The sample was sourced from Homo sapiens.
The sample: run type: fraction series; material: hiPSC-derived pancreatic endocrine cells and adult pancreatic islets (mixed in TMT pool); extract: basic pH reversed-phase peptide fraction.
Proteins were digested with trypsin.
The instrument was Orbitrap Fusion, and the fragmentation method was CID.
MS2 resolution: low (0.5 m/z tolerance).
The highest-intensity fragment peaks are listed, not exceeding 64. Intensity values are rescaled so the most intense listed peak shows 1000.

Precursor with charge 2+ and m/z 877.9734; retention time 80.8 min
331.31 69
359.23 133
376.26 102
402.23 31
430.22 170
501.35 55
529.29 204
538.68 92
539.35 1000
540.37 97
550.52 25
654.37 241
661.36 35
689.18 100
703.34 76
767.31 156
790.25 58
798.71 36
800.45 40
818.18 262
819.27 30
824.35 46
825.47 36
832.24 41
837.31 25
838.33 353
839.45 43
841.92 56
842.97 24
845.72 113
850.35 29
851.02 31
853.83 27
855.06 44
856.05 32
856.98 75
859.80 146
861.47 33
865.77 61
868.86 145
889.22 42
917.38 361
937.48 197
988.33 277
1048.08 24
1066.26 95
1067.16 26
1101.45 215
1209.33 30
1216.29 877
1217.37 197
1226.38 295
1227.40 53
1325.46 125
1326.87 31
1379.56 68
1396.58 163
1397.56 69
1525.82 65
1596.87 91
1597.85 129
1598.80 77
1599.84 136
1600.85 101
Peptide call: (tmt)-EAVC(cam)EVALDYK(tmt), probability 0.99
Mods: a TMT 6/10/11-plex tag on the N-terminus, carbamidomethylation on C4 and a TMT 6/10/11-plex tag on K11; Chemical formula: C72[13C]8H129N15[15N]2O24S; Theoretical neutral mass: 1753.9326 Da; Share of listed intensity explained: 77%; Bonds covered: 10 of 10; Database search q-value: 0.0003; Taxon: Homo sapiens; Measured neutral mass: 1753.932 Da; Residues the ladder does not order: none
What each peak is: 376.26 (y1), 539.35 (y2), 654.37 (y3), 767.31 (y4), 838.33 (y5), 937.48 (y6), 1066.26 (y7), 1226.38 (y8), 1325.46 (y9), 1396.58 (y10), 430.22 (b2), 529.29 (b3), 689.18 (b4), 818.18 (b5), 917.38 (b6), 988.33 (b7), 1101.45 (b8), 1216.29 (b9), 1209.33 (y8-NH3), 800.45 (b5-H2O), 402.23 (a2), 501.35 (a3), 661.36 (a4), 790.25 (a5), 359.23 (b1 or y1-NH3), 868.86 (parent-H2O++), 540.37 (y2 13C), 819.27 (b5 13C), 839.45 (y5 13C), 1067.16 (y7 13C), 1217.37 (b9 13C), 1227.40 (y8 13C), 1397.56 (y10 13C)